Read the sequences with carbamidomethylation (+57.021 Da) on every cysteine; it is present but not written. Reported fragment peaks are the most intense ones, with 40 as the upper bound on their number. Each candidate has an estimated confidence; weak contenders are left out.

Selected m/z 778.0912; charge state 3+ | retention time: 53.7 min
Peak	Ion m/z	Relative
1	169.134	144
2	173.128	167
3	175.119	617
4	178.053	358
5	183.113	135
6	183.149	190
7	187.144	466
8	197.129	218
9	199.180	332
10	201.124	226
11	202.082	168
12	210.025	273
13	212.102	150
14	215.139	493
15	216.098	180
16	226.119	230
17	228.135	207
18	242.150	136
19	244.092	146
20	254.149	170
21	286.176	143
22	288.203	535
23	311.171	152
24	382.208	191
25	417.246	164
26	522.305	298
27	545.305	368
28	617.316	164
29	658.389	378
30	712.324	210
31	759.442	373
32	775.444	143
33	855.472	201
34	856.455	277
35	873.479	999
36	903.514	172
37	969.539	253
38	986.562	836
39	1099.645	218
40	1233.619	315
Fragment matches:
| m/z | ion |
|---|---|
| 175.119 | y1 |
| 288.203 | y2 |
| 417.246 | y3 |
| 545.305 | y4 |
| 658.389 | y5 |
| 759.442 | y6 |
| 873.479 | y7 |
| 986.562 | y8 |
| 1099.645 | y9 |
| 215.139 | b2 |
| 522.305 | b5 |
| 775.444 | b8 |
| 903.514 | b9 |
| 1233.619 | b12 |
| 617.316 | b12^2 |
| 855.472 | y7-18 |
| 856.455 | y7-17 |
| 969.539 | y8-17 |
| 197.129 | b2-18 |
| 254.149 | b3-18 |
| 187.144 | a2 |
| 202.082 | int(SN) |
| 216.098 | int(QS) |
| 228.135 | int(VQ) |
| 242.150 | int(LQ) |
| 244.092 | int(NE) |
| 382.208 | int(PGVQ) |
Rank 1: LTGLHPGVQSNEIINTLQELR
Reliability: 0.99
PTMs: none | Elemental formula: C101H170N30O33 | Monoisotopic mass: 2331.2547 Da | Error: -1.2 ppm | Share of listed intensity explained: 76%

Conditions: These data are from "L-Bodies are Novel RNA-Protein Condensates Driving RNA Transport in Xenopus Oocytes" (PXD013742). The sample was taken from Xenopus laevis. Formaldehyde cross-linked oocyte lysate, Sephacryl S400 size-exclusion, immunoprecipitation of void fractions, tryptic digestion, C18 Sep-Pak desalting; 90 min reversed-phase C18 gradient on Agilent 1200 HPLC with Q Exactive Plus. Conditions of this sample: material: oocyte lysate, cross-linked, size-exclusion void-volume fractions; time: stage II oocyte. The digesting enzyme was trypsin.